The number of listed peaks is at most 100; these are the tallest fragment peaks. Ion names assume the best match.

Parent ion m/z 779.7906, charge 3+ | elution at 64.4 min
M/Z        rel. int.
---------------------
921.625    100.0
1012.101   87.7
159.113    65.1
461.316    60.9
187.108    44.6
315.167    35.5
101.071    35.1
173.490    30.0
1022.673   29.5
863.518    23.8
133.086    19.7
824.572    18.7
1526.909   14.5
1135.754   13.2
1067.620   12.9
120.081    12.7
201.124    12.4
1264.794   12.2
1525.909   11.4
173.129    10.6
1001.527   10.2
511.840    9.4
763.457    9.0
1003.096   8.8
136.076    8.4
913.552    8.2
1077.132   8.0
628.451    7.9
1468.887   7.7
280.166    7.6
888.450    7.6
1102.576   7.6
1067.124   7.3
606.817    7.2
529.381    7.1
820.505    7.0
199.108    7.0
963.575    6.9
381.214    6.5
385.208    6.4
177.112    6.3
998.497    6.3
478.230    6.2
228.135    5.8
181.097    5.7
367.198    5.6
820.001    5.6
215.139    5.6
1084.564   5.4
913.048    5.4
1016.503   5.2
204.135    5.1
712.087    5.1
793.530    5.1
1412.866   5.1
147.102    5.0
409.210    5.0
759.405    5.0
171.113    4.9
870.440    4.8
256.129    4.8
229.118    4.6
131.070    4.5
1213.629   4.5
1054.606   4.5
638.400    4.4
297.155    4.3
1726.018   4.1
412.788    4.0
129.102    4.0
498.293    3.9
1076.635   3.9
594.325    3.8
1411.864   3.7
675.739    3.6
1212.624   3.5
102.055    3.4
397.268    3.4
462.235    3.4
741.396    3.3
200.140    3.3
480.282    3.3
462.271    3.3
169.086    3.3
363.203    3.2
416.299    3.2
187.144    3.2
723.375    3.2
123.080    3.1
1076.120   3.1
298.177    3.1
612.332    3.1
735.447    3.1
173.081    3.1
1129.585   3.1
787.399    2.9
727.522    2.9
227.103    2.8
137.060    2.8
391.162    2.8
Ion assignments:
416.299  y3
529.381  y4
628.451  y5
727.522  y6
824.572  y7
412.788  y7^2
921.625  y8
461.316  y8^2
1022.673  y9
511.840  y9^2
1135.754  y10
1264.794  y11
1411.864  y12
1468.887  y13
1525.909  y14
763.457  y14^2
820.001  y15^2
1726.018  y16
863.518  y16^2
913.048  y17^2
963.575  y18^2
1012.101  y19^2
187.108  b2
315.167  b3
612.332  b6
129.102  y1-H2O
200.140  y3-NH3^2
1003.096  y19-H2O^2
1067.124  y20-H2O^2
1067.620  y20-NH3^2
297.155  b3-H2O
594.325  b6-H2O
159.113  a2
171.113  internal-LG
173.129  internal-TV-CO
181.097  internal-PT-H2O
187.144  internal-IT-CO
199.108  internal-PT
201.124  internal-TV
215.139  internal-IT
228.135  internal-VQ
280.166  internal-PTV-H2O
298.177  internal-PTV
385.208  internal-PTVS
391.162  internal-GGFE
498.293  internal-PTVSL
101.071  immonium Q
102.055  immonium E
120.081  immonium F
820.505  y15^2 13C
913.552  y17^2 13C
1412.866  y12 13C
1526.909  y14 13C
Ranking:
  SVQPTVSLGGFEITPPVVLRLK | 99%
Modified residues: none
Formula: C108H181N27O30
Calculated mass: 2336.3468 Da
Precursor error: +1.4 ppm
Bond coverage: 18 of 21
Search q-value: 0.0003
From protein: Nucleophosmin (NPM1, P06748)
Taxon: Homo sapiens
Measured neutral mass: 2336.350 Da
Specificity: one end was not made by the enzyme
Order not fixed by the main ion series: S1-V2, R20-K22

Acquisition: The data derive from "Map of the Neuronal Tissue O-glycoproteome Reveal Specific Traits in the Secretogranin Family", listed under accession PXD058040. Organism(s): Homo sapiens. The sample: strain: SH-SY5Y; material: conditioned culture medium (secretome); genotype: wild type; medium: serum-free RPMI. Digestion: trypsin. The instrument in this experiment was Orbitrap Fusion; ions were fragmented by HCD.